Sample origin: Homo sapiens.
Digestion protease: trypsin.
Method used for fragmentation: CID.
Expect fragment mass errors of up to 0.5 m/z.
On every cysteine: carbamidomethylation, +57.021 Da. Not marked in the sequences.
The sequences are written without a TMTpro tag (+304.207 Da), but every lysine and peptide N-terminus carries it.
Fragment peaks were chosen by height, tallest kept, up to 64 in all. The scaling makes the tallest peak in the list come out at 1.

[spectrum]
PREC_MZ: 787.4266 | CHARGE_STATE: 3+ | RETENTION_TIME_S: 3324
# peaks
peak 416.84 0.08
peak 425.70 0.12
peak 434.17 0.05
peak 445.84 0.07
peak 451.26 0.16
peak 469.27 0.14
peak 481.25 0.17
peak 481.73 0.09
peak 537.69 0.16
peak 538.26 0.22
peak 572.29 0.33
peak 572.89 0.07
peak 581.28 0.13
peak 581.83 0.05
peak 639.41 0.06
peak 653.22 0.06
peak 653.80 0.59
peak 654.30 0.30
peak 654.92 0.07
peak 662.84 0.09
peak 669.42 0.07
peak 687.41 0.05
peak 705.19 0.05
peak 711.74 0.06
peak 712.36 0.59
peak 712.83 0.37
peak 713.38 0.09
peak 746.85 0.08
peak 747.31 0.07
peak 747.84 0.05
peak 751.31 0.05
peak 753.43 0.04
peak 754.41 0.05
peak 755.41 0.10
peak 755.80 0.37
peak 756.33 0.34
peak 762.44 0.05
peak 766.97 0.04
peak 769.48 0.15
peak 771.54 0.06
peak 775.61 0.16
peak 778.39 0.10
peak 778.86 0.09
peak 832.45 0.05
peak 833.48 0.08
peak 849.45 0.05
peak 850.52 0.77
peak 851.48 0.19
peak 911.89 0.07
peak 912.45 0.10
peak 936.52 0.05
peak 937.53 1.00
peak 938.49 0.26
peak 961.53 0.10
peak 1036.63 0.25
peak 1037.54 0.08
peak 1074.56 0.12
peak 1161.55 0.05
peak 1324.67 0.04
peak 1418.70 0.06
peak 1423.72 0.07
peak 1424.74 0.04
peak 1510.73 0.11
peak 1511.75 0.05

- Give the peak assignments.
  y1 (451.26); y2 (538.26); y3 (639.41); y4 (753.43); y5 (850.52); y5^2+ (425.70); y6 (937.53); y6^2+ (469.27); y7 (1036.63); b5 (762.44); b8 (961.53); b8^2+ (481.25); b9 (1074.56); b9^2+ (537.69); b10 (1161.55); b10^2+ (581.28); b11 (1324.67); b11^2+ (662.84); b12 (1423.72); b12^2+ (712.36); b13 (1510.73); b13^2+ (755.80); y1-NH3 (434.17); y5-H2O (832.45); y12-H2O^2+ (755.41); b4-H2O (687.41); b10-H2O^2+ (572.29); b11-H2O^2+ (653.80); b13-H2O^2+ (746.85); y5 isotope (851.48); y6 isotope (938.49); y7 isotope (1037.54); b12 isotope (1424.74); b13 isotope (1511.75)

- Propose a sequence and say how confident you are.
  SQANGAGALSYVSPNTSK
Conf.: confident, 99%
Close rivals: none in contention